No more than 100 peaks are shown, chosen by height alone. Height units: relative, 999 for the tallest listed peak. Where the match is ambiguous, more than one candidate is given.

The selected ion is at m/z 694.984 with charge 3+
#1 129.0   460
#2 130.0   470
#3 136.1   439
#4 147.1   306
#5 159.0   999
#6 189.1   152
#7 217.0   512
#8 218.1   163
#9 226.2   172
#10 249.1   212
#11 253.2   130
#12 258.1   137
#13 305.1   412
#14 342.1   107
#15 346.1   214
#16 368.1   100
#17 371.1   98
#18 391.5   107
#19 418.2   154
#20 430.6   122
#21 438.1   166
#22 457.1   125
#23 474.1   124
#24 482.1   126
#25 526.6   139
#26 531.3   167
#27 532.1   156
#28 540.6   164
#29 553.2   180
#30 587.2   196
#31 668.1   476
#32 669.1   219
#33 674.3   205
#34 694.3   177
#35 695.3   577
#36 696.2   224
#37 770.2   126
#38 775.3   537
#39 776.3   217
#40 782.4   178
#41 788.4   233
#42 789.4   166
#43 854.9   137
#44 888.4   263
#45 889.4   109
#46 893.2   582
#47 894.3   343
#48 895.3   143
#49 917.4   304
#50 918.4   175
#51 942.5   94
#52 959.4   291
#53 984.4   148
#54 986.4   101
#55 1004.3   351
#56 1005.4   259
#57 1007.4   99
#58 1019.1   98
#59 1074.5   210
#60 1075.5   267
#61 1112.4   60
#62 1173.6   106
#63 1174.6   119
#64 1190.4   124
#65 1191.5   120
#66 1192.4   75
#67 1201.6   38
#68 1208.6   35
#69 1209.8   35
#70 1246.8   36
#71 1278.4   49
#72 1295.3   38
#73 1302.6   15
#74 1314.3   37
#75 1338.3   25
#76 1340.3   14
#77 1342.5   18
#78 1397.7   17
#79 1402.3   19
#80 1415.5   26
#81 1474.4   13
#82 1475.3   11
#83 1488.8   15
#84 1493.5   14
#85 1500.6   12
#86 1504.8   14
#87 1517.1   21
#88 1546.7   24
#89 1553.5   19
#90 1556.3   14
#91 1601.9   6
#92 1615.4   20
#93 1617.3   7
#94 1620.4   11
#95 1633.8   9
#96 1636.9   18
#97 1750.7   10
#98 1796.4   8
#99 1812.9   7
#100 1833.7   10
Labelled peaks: 129.0 = y1-H2O+, 130.0 = y1-NH3+, 147.1 = y1+, 159.0 = W immonium, 305.1 = y3+, 418.2 = y4+, 531.3 = y5+, 540.6 = b9++, 553.2 = b5+, 587.2 = y10-NH3++ or y10-H2O++, 668.1 = b6+, 669.1 = b6+ isotope, 788.4 = y7+, 893.2 = b8+, 894.3 = b8+ isotope, 917.4 = y8+, 918.4 = y8+ isotope, 984.4 = y17++, 1004.3 = y9+, 1005.4 = y9+ isotope, 1190.4 = y10+, 1278.4 = b11-NH3+, 1295.3 = b11+, 1415.5 = y12+
Likeliest peptide: DDANHDPQWSEEQLISAK
Est. probability: 0.99
Modifications: none
Elemental formula: C88H131N25O34
Calculated monoisotopic mass: 2081.9290 Da
Share of listed intensity explained: 44%
Cleavages seen: 11 of 17
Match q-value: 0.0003
Stretches of unproven order: D2-H5, P7-Q8, E12-Q13, S16-A17

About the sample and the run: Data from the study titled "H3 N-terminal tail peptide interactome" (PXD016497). Biological source: Xenopus laevis. Experimental condition: material: egg extract; extract: biotinylated H3.3 N-terminal tail peptide pull-down, streptavidin beads. The enzyme used for digestion was trypsin. Fragmentation was carried out by HCD, with Orbitrap Fusion as the instrument. The fragment scans are low resolution (about ±0.5 m/z).